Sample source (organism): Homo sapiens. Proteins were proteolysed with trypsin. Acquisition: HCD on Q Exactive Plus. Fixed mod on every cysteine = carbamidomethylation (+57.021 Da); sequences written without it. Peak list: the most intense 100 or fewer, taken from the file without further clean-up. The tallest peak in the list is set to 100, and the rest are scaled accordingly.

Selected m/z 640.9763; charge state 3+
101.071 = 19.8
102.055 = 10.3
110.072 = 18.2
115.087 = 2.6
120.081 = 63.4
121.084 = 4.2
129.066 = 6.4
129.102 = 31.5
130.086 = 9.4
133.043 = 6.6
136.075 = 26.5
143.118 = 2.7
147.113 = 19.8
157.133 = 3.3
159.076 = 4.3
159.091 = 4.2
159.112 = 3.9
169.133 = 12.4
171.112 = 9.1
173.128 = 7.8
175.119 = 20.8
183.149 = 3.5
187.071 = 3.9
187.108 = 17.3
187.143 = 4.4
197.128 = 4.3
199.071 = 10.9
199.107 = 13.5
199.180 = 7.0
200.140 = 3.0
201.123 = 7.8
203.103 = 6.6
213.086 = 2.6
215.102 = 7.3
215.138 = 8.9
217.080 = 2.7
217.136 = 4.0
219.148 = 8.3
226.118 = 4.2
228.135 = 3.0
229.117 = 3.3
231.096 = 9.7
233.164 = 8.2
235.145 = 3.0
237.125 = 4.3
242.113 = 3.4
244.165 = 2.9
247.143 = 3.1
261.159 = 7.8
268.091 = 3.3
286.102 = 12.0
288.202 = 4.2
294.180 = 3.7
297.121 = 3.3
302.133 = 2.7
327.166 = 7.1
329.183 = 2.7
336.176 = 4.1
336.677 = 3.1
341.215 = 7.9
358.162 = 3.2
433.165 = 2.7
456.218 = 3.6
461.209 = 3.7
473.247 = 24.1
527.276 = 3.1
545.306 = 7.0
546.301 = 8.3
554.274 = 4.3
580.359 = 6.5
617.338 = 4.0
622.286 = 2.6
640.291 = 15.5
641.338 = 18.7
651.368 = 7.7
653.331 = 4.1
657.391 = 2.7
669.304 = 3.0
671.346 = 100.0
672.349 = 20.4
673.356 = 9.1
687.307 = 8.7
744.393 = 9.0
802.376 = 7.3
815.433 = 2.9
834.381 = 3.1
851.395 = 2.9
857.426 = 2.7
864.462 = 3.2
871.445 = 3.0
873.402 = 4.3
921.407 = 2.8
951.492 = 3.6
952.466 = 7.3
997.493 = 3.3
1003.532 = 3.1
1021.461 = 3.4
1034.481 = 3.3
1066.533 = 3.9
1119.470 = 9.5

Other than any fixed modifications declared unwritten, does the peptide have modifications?
No, nothing to report.

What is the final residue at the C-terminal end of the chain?
Arginine, i.e. R.

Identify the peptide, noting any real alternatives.
1. PQTSLCFSESIPTPSNR, almost certain

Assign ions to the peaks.
y(1) 175.119
y(4) 473.247
y(4)++ 237.125
y(6) 671.346
y(6)++ 336.176
y(8) 871.445
b(2) 226.118
b(3) 327.166
b(5) 527.276
b(6) 687.307
b(7) 834.381
b(8) 921.407
y(4)-NH3 456.218
y(6)-H2O 653.331
b(6)-H2O 669.304
b(10)-H2O 1119.470
immonium Q 101.071
immonium E 102.055
immonium F 120.081
immonium C(cam) 133.043
immonium F isotope 121.084
y(6)++ isotope 336.677
y(6) isotope 672.349
y(6) 2nd isotope 673.356

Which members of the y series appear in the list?
y1, y4, y6 and y8.

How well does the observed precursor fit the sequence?
Computed m/z 640.9755, giving +1.2 ppm error.